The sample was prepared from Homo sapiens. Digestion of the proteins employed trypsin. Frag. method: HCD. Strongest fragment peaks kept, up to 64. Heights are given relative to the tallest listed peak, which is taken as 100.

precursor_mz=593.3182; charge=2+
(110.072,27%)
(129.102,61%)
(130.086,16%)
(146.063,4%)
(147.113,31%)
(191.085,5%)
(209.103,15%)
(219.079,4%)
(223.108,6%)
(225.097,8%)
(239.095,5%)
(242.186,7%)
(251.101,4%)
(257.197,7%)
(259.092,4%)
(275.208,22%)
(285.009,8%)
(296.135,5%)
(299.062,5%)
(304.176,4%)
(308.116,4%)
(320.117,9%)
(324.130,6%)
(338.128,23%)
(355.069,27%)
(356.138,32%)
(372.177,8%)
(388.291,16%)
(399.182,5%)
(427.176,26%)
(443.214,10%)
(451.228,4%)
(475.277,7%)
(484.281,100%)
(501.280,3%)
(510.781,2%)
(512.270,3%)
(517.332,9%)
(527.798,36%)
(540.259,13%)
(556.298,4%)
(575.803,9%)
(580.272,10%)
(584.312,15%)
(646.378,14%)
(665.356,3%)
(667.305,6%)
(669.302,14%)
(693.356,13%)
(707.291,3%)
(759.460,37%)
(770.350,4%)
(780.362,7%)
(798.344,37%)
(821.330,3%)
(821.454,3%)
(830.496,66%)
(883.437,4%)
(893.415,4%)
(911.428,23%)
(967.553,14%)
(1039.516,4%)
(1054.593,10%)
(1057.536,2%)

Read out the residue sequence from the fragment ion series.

Precursor at m/z 593.3182 and 2+, hence neutral mass 1184.622 Da.

The y ladder begins at 19.018 (water plus a proton) and is read from the C-terminus:
y1 147.113: +128.095 = K
y2 275.208: +128.095 = K
y3 388.291: +113.083 = L/I
y4 517.332: +129.041 = E
y5 646.378: +129.046 = E
y6 759.460: +113.082 = L/I
y7 830.496: +71.036 = A
y8 967.553: +137.057 = H
y9 1054.593: +87.040 = S
Remainder from the last y ion to MH+: 131.04 = M

b ladder as read from the N-terminus, with a proton (1.007) as the base:
b2 219.079: +218.072 = a gap that fits A + M(+15.99), or M + S (order open)
b3 356.138: +137.059 = H
b4 427.176: +71.038 = A
b5 540.259: +113.083 = L/I
b6 669.302: +129.043 = E
b7 798.344: +129.042 = E
b8 911.428: +113.084 = L/I
b9 1039.516: +128.088 = K
The gap from the last b ion to the whole peptide (MH+, less water) is 128.10, which corresponds to K

Sequence matched: MSHALEEIKK (theoretical mass 1184.622 Da). Telling L from I takes more than these masses.

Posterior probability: 0.99
Peak annotations:
- y_1, 147.113
- y_2, 275.208
- y_3, 388.291
- y_4, 517.332
- y_5, 646.378
- y_6, 759.460
- y_7, 830.496
- y_8, 967.553
- y_8 2+, 484.281
- y_9, 1054.593
- y_9 2+, 527.798
- b_2, 219.079
- b_3, 356.138
- b_4, 427.176
- b_5, 540.259
- b_6, 669.302
- b_7, 798.344
- b_8, 911.428
- b_9, 1039.516
- y_1-H2O, 129.102
- y_1-NH3, 130.086
- y_2-H2O, 257.197
- y_8-H2O 2+, 475.277
- b_3-H2O, 338.128
- b_8-H2O, 893.415
- a_2, 191.085
- a_4, 399.182
- a_7, 770.350
- a_8, 883.437
- precursor-H2O 2+, 584.312
- int. HA, 209.103
- int. SH, 225.097
- int. IK, 242.186
- int. EE, 259.092
- int. SHA, 296.135
- int. LEE, 372.177
- int. ALEE, 443.214
- int. HALE, 451.228
- Imm-H, 110.072